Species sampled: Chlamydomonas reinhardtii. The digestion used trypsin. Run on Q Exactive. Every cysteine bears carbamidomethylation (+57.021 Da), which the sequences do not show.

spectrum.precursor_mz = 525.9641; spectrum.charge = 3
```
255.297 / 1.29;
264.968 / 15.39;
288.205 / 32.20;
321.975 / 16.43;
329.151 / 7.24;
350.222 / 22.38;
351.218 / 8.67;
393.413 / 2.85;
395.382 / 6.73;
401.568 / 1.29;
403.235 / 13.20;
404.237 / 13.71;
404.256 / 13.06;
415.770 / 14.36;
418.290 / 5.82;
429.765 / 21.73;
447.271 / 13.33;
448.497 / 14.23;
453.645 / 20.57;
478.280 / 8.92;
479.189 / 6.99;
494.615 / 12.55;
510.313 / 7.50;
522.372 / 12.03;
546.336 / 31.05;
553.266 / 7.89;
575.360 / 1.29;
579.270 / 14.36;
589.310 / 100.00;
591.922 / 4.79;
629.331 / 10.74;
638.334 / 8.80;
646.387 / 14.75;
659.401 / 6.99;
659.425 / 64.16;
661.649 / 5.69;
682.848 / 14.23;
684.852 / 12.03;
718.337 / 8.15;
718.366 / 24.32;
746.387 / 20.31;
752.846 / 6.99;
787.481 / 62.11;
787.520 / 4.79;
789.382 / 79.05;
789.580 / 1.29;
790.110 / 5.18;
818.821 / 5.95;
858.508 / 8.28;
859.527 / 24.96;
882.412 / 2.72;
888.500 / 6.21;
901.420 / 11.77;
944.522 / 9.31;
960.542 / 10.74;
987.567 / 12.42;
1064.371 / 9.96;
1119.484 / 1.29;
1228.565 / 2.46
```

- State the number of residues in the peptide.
  13 amino acid residues.

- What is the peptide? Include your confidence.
  IVHPVLQAEWDLR 99%

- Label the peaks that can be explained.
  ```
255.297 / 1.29 [none];
264.968 / 15.39 [none];
288.205 / 32.20 [y2];
321.975 / 16.43 [none];
329.151 / 7.24 [none];
350.222 / 22.38 [b3];
351.218 / 8.67 [none];
393.413 / 2.85 [none];
395.382 / 6.73 [none];
401.568 / 1.29 [none];
403.235 / 13.20 [y3];
404.237 / 13.71 [none];
404.256 / 13.06 [none];
415.770 / 14.36 [none];
418.290 / 5.82 [none];
429.765 / 21.73 [b8^2];
447.271 / 13.33 [b4];
448.497 / 14.23 [none];
453.645 / 20.57 [none];
478.280 / 8.92 [none];
479.189 / 6.99 [none];
494.615 / 12.55 [none];
510.313 / 7.50 [none];
522.372 / 12.03 [none];
546.336 / 31.05 [b5];
553.266 / 7.89 [none];
575.360 / 1.29 [none];
579.270 / 14.36 [none];
589.310 / 100.00 [y4];
591.922 / 4.79 [none];
629.331 / 10.74 [none];
638.334 / 8.80 [none];
646.387 / 14.75 [none];
659.401 / 6.99 [none];
659.425 / 64.16 [b6];
661.649 / 5.69 [none];
682.848 / 14.23 [none];
684.852 / 12.03 [none];
718.337 / 8.15 [none];
718.366 / 24.32 [y5];
746.387 / 20.31 [none];
752.846 / 6.99 [none];
787.481 / 62.11 [b7];
787.520 / 4.79 [none];
789.382 / 79.05 [y6];
789.580 / 1.29 [none];
790.110 / 5.18 [none];
818.821 / 5.95 [none];
858.508 / 8.28 [b8];
859.527 / 24.96 [none];
882.412 / 2.72 [none];
888.500 / 6.21 [none];
901.420 / 11.77 [none];
944.522 / 9.31 [none];
960.542 / 10.74 [none];
987.567 / 12.42 [b9];
1064.371 / 9.96 [none];
1119.484 / 1.29 [none];
1228.565 / 2.46 [none]
```

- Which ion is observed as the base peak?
  The ion y4 accounts for m/z 589.310: the last 4 residues (WDLR), charge 1+.

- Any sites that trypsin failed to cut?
  Zero missed sites.

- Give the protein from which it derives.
  NADH dehydrogenase [ubiquinone] 1 alpha subcomplex subunit 13 (CHLRE_16g664600v5, Q6UP32), residues 84 to 96.